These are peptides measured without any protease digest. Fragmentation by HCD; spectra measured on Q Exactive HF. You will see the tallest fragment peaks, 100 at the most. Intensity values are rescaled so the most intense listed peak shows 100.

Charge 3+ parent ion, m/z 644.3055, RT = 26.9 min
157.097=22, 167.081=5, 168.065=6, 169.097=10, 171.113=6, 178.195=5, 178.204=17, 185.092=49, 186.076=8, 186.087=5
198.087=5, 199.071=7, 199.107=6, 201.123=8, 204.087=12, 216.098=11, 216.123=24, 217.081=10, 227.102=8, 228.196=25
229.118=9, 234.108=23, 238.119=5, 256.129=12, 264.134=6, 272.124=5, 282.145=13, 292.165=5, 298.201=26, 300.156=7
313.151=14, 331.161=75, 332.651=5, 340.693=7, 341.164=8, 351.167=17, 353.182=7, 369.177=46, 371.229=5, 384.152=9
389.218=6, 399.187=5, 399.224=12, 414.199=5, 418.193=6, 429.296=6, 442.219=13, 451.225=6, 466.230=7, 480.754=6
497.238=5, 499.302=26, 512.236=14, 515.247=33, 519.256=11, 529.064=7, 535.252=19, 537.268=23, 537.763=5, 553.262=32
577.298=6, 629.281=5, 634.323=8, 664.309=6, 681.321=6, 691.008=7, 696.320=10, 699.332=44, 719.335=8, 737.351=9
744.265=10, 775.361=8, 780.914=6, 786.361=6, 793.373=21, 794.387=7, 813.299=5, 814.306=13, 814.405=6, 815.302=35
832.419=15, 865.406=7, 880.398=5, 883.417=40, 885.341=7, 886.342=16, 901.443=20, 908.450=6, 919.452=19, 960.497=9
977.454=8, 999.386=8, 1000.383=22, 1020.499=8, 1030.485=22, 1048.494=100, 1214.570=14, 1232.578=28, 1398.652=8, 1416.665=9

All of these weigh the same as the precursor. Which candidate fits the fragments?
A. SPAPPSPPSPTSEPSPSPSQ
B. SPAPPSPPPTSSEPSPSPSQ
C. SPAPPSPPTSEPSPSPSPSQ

C (SPAPPSPPTSEPSPSPSPSQ). Matches (b and y ions) = 12 for A, 12 for B and 17 for C.

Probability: 99%
Assigned peaks:
- 1048.494: b11
- 331.161: y3
- 185.092: b2
- 369.177: int. PSPS
- 699.332: y7
- 883.417: y9
- 515.247: y5
- 553.262: int. PSPSPS
- 1232.578: b13
- 537.268: b6
- 234.108: y2
- 1030.485: b11-H2O
- 157.097: a2
- 901.443: b10-H2O
- 919.452: b10
- 832.419: b9
- 512.236: int. PPTSE
- 1214.570: b13-H2O
- 313.151: y3-H2O
- 282.145: int. PPS
- 256.129: b3
- 216.098: y2-H2O
- 519.256: b6-H2O
- 217.081: y2-NH3
- 169.097: int. PA
- 1416.665: b15
- 634.323: b7
- 1398.652: b15-H2O
- 1020.499: a11
- 227.102: int. EP
- 353.182: b4
- 865.406: y9-H2O
- 466.230: int. PSPSP
- 681.321: y7-H2O
- 814.405: b9-H2O
- 786.361: y8
- 199.107: int. PT
- 171.113: int. PT-CO
- 264.134: int. PPS-H2O
- 418.193: y4
- 577.298: int. PPSPPT
- 238.119: b3-H2O
- 272.124: int. SPS
- 497.238: y5-H2O
- 167.081: b2-H2O